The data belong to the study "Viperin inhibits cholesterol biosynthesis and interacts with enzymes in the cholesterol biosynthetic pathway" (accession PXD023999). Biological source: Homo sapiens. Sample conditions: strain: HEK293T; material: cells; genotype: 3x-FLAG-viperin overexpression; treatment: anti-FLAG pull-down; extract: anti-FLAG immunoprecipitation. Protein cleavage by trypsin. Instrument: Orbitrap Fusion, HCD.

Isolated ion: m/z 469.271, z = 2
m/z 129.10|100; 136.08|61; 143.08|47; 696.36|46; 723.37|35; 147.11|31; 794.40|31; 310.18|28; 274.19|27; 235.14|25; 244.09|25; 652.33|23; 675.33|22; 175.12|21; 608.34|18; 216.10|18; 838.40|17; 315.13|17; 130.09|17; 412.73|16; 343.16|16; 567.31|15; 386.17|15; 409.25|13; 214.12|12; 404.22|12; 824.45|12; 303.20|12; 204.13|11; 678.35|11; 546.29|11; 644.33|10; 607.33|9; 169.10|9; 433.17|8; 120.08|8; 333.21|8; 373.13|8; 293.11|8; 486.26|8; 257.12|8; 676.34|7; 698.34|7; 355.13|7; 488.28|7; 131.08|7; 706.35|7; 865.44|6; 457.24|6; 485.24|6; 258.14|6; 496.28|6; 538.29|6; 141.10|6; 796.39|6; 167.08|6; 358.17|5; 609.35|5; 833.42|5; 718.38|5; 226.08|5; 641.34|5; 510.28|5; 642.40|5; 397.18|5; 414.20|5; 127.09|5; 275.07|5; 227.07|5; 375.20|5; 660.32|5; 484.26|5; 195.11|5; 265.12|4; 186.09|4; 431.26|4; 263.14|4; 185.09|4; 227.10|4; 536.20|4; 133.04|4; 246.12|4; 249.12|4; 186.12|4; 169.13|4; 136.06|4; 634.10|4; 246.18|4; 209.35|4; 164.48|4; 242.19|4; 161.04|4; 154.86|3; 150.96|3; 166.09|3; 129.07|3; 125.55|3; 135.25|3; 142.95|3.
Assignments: y1 +K 147.11, y2 +V 246.18, y3 +S 333.21, y4 +Y 496.28, y5 +A 567.31, y6 +E 696.36, y7 +K 824.45, y7++ 412.73, b2 +LK 242.19, y1-H2O 129.10, y1-NH3 130.09, y6-H2O 678.35, y7-NH3++ 404.22, b6-NH3 675.33, immonium Y 136.08
Peptide candidates:
1) LKEAYSVK (95%)
2) LKEKYEK (5%)
Elemental formula: C43H72N10O13; Calculated mass: 936.5280 Da; Explained intensity: 32%; Bonds covered: 7 of 7; Precursor neutral mass: 936.527 Da